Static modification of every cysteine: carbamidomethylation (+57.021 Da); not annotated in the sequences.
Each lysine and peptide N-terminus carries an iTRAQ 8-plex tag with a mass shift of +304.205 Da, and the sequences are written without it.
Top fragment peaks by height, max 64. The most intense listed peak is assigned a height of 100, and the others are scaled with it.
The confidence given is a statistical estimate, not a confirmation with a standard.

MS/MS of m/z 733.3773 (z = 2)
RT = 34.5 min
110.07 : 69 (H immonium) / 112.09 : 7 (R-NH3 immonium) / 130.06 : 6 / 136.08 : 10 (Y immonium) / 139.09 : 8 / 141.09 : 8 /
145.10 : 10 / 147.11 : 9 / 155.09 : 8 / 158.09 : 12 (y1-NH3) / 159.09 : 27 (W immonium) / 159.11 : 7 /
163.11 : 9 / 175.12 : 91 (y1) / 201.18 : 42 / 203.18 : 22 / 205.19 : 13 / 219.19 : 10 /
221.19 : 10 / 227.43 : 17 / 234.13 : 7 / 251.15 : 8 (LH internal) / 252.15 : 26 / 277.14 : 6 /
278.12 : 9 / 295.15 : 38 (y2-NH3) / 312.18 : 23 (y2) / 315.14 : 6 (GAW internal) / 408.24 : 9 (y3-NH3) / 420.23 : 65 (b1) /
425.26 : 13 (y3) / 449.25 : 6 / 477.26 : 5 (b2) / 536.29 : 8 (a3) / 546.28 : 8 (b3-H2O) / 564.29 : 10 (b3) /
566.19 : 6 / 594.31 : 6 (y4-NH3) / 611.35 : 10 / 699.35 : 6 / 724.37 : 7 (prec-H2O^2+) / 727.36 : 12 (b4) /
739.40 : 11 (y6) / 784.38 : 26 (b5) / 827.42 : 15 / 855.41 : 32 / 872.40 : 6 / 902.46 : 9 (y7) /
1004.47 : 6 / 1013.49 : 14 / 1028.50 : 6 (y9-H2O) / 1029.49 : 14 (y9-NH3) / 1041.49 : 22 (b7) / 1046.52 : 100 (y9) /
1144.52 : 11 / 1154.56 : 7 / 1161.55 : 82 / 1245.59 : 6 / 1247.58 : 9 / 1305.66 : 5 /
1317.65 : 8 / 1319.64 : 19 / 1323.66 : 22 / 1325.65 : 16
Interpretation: DGSYGAWLHR
Posterior probability: 0.99
Modifications: only the fixed ones
Molecular formula: C59[13C]7H96N19[15N]O18
Theoretical neutral mass: 1464.7417 Da
Mass error: -1.1 ppm
Intensity explained: 55%
Backbone bonds with an ion: 8 of 9
Stretches of unproven order: A6-W7

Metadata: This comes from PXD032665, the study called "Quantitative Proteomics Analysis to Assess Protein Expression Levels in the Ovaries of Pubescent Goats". Taxonomy: Capra hircus. Recorded for this sample: strain: Anhui white goat; material: ovary; itraq mix: prepubertal and pubertal ovaries. Proteins were cut into peptides with trypsin. Recorded on Q Exactive HF.